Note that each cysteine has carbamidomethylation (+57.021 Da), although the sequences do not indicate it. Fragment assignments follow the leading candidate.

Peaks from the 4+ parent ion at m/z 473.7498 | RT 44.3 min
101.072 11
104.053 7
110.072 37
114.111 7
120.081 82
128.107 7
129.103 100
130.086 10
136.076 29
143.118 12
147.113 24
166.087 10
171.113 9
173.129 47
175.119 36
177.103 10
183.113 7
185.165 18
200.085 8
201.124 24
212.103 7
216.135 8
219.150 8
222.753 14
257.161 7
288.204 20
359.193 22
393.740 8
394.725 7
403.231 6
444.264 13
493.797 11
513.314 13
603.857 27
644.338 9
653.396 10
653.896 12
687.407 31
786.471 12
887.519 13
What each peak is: 101.072 -> immonium Q, 120.081 -> immonium F, 129.103 -> y1-H2O, 130.086 -> y1-NH3, 147.113 -> y1, 216.135 -> b2, 359.193 -> y3, 393.740 -> y7 2+, 444.264 -> y8 2+, 493.797 -> y9 2+, 687.407 -> y6, 786.471 -> y7, 887.519 -> y8
Sequence: SKQGADDGFVTVSLKPDK
Chance of being right: 90%
Close rivals: none
PTMs: none
Theoretical neutral mass: 1890.9687 Da
Error: +0.7 ppm
Explained intensity: 46%
Protein match: TBC1 domain family member 9 (TBC1D9, Q6ZT07)
Residues: 974-991
Protein's organism: Homo sapiens

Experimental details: The sample analysed here came from Homo sapiens. Sample details: material: kidney tissue; method: LC-MS/MS, Q Exactive HF. Digestion: trypsin. How were the ions fragmented? By HCD.